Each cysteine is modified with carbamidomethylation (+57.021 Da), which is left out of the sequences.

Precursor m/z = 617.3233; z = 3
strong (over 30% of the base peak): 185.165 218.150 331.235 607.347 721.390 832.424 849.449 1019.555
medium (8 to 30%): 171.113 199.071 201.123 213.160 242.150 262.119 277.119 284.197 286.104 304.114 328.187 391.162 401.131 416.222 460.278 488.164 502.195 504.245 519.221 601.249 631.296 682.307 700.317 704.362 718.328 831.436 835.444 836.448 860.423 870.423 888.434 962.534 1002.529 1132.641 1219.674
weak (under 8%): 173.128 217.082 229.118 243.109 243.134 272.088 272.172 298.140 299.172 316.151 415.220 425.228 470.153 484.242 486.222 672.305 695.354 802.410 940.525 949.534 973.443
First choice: VLDSSESIGLQNFEIAK 0.99
Modified residues: none
Formula: C81H132N20O29
Calculated mass: 1848.9469 Da
Mass error: +0.6 ppm
Share of listed intensity explained: 84%
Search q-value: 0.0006
Taxon: Homo sapiens
Measured neutral mass: 1848.948 Da
Specificity: one end was not made by the enzyme
Residues whose order the peaks leave open: V1-L2, S5-E6, A16-K17
Matched peaks: 1019.56 y9; 721.39 y6; 849.45 y7; 185.17 a2; 832.42 y7-NH3; 218.15 y2; 607.35 y5; 331.24 y3; 700.32 b7-H2O; 213.16 b2; 460.28 y4; 962.53 y8; 718.33 b7; 888.43 b9; 391.16 internal NFE; 286.10 internal SSE-H2O; 416.22 y7-H2O++; 1002.53 y9-NH3; 870.42 b9-H2O; 831.44 y7-H2O; 171.11 internal IG; 262.12 internal NF; 328.19 b3; 304.11 internal SSE; 201.12 y2-NH3; 284.20 internal IGL; 1219.67 y11; 1132.64 y10; 631.30 b6; 504.25 internal NFEI; 242.15 internal LQ; 199.07 internal SE-H2O; 277.12 internal FE; 704.36 y6-NH3; 519.22 internal QNFE; 217.08 internal SE; 484.24 b5-H2O; 229.12 internal LD; 316.15 internal LDS; 298.14 internal LDS-H2O; 243.11 internal QN; 425.23 y7++; 243.13 internal EI; 415.22 b4; 299.17 internal GLQ

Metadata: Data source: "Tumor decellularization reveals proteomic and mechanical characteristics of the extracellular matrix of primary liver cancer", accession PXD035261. Species sampled: Homo sapiens. Digestion: trypsin. Fragment spectra were generated by HCD and measured on Orbitrap Fusion Lumos.